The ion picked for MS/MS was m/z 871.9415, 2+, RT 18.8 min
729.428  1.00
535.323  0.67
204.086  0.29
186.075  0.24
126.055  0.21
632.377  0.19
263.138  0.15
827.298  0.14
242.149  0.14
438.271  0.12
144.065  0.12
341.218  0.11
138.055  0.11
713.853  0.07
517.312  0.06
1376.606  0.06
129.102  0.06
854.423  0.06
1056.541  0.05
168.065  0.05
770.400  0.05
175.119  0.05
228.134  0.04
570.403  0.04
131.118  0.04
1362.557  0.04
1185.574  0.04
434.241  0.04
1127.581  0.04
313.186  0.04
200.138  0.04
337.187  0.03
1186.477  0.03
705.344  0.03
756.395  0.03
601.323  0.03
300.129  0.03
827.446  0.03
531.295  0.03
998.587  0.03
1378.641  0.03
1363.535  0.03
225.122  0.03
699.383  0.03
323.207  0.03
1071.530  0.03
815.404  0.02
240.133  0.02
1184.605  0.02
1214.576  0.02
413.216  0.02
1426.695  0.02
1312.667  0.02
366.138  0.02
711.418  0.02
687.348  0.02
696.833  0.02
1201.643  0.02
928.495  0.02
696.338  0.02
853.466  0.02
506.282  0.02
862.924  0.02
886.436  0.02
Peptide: LQAGSNKGATQAGQNIGAG
Reliability: good, 90%
Calculated mass: 1741.8707 Da
Precursor error: -1.3 ppm
Matched intensity: 13%
Bonds covered: 12 of 18
Source protein: Transgelin (LOC103518515, A0A1S3DH29)
Species: Diaphorina citri
Stretches of unproven order: L1-Q2, G4-K7, G17-G19
Ions assigned: 225.122 [b2-NH3], 242.149 [b2], 313.186 [b3], 687.348 [y8], 699.383 [b7], 705.344 [b15-NH3^2], 713.853 [b15^2], 756.395 [b8], 770.400 [b16^2], 815.404 [y9], 827.446 [b9], 862.924 [prec-H2O^2], 928.495 [b10], 1056.541 [b11], 1127.581 [b12], 1184.605 [b13], 1312.667 [b14], 1426.695 [b15]

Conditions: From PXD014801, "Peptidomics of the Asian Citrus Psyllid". The sample was obtained from Diaphorina citri. Keep in mind that nobody digested this sample with a protease before measuring it. Mass spectrometer used: Orbitrap Fusion Lumos.